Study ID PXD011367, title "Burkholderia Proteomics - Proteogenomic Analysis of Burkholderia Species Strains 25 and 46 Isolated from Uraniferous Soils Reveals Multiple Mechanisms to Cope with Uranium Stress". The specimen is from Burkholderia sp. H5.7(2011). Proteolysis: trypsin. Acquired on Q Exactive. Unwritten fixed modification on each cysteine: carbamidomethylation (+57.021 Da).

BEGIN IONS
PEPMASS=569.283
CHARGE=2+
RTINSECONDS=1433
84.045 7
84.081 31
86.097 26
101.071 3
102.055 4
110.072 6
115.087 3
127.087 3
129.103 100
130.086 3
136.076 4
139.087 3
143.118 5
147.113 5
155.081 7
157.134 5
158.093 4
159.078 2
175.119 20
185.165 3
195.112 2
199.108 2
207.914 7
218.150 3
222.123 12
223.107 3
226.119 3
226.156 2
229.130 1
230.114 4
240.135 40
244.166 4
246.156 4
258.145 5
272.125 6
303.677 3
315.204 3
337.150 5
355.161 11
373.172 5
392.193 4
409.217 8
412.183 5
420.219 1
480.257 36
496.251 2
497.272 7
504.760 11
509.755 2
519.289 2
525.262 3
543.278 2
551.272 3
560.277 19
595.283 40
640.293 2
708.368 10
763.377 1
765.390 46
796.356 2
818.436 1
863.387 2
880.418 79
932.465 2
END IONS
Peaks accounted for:
  175.12 y1 +R
  246.16 y2 +A
  409.22 y3 +Y
  480.26 y4 +A
  595.28 y5 +D
  708.37 y6 +L
  765.39 y7 +G
  880.42 y8 +D
  504.76 y9^2 +K
  258.15 b2 +EK
  373.17 b3 +D
  543.28 b5 +GL
  158.09 y1-NH3
  229.13 y2-NH3
  392.19 y3-NH3
  863.39 y8-NH3
  496.25 y9-NH3^2
  240.14 b2-H2O
  355.16 b3-H2O
  412.18 b4-H2O
  640.29 b6-H2O
  102.06 a1
  560.28 p-H2O^2
  84.05 imm(E-H2O)
  84.08 imm(K-NH3)
  86.10 imm(L/I)
  136.08 imm(Y)
Putative peptide: EKDGLDAYAR
Probability: 99%
Mods: none
Chemical formula: C48H76N14O18
Monoisotopic mass: 1136.5462 Da
Bonds covered: 9 of 9
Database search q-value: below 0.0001
Residues the ladder does not order: none